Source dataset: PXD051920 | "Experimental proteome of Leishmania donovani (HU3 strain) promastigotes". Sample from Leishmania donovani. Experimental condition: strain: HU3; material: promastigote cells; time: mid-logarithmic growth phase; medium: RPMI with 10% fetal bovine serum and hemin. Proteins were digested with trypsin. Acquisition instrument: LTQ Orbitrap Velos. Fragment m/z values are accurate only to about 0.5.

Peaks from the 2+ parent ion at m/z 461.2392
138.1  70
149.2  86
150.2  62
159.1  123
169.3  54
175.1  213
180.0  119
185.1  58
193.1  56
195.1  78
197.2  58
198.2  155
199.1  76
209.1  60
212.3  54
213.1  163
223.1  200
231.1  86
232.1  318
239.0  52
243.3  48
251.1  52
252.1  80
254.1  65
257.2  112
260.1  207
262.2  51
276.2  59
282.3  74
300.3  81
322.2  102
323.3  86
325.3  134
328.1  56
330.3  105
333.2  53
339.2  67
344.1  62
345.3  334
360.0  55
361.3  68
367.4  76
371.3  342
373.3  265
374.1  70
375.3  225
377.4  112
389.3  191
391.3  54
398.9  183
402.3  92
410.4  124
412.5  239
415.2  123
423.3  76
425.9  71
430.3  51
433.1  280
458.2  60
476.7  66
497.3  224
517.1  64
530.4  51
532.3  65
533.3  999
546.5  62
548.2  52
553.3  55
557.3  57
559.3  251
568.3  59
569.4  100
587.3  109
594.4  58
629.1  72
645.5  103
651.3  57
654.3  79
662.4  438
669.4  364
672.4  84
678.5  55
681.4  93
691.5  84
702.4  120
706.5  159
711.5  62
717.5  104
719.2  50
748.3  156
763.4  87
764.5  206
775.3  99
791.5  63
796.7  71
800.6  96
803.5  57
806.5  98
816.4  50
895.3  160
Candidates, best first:
1. TGTESTIGR (prob. 99%)
Modified residues: none
Theoretical neutral mass: 920.4563 Da
Mass error: +8.2 ppm
Matched intensity: 26%
What each peak is: b2 = 159.1, y1 = 175.1, y2 or a3 = 232.1, b3 = 260.1, y3 = 345.3, b5-H2O = 458.2, y5 = 533.3, b6-H2O = 559.3, y6 = 662.4, b7-H2O = 672.4, y7 = 763.4